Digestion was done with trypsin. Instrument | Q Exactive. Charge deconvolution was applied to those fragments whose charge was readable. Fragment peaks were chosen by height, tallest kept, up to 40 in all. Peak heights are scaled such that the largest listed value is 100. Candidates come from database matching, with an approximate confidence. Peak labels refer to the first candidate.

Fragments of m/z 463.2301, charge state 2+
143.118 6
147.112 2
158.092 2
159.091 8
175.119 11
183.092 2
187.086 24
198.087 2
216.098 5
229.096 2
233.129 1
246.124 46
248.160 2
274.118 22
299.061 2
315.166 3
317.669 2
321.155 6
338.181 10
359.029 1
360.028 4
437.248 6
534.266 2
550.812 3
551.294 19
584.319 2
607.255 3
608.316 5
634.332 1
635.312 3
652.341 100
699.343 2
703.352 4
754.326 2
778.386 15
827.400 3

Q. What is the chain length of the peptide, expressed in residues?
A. Number of residues: 7.

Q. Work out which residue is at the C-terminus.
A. R, that is, arginine.

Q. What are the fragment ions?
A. y1 +R 175.119, y2 +Y 338.181, y3 +V 437.248, y4 +N 551.294, y5 +T 652.341, b2 +SW 274.118, y1-NH3 158.092, y2-NH3 321.155, y4-NH3 534.266, y5-H2O 634.332, y5-NH3 635.312, y5-H2O(2+) 317.669, a2 246.124, int(TN-H2O) 198.087, int(TN) 216.098, int(TNV) 315.166, immonium W 159.091

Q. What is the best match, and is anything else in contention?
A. SWTNVYR 0.99

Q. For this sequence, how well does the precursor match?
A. The error is +0.3 ppm relative to the theoretical m/z of 463.2300.